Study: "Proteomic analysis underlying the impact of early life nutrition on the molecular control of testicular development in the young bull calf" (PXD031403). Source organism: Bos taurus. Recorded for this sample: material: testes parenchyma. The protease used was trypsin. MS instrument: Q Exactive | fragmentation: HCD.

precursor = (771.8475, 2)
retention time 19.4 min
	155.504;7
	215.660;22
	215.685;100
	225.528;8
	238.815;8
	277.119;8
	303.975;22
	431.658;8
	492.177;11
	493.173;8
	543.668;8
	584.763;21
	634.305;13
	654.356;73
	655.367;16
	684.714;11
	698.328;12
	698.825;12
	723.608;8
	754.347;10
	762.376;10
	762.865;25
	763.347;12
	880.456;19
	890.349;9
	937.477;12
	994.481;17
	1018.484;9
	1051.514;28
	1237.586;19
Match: SAM(ox)GEGGGPEPGPANAK - 90%
Modifications: oxidation on M3; Mass error: +1.6 ppm; Explained intensity: 35%; Bond coverage: 6 of 16; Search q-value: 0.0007; Protein: Amyloid beta protein binding family B member 1 (APBB1, A0A3Q1MU04); Protein positions: 145-161; Taxon: Bos taurus; Precursor neutral mass: 1541.680 Da; Residues the ladder does not order: S1-M3, G4-E5, P9-E10, P11-K17
Explained peaks: 654.356: y7 | 1051.514: y12 | 880.456: y9 | 1237.586: y14 | 994.481: y11 | 937.477: y10 | 763.347: p-NH3^2+ | 492.177: b5